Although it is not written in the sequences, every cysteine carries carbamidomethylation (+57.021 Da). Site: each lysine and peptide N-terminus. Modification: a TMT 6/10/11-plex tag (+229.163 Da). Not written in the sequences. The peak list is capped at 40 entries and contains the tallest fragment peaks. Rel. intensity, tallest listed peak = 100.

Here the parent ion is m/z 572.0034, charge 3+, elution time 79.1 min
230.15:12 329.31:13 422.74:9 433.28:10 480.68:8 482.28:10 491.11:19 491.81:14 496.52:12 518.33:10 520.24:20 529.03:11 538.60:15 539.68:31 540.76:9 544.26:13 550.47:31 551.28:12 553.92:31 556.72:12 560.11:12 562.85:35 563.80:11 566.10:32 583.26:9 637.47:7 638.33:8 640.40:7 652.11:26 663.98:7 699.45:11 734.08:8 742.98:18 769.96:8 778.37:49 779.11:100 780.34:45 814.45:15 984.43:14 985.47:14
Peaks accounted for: 433.28: y2, 520.24: y3, 480.68: y8++, 663.98: y11++, 699.45: y12++, 329.31: b4++, 640.40: b4-NH3, 566.10: precursor-H2O+++
Potential peptides:
1. SALRPSGPAQSGK | leaning, 65%

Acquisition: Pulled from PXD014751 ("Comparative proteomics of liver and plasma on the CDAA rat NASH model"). The sample material stems from Rattus norvegicus. Protease for the digest: trypsin. Fragment spectra were generated by CID and measured on Orbitrap Fusion Lumos. Fragment tolerance: 0.5 m/z.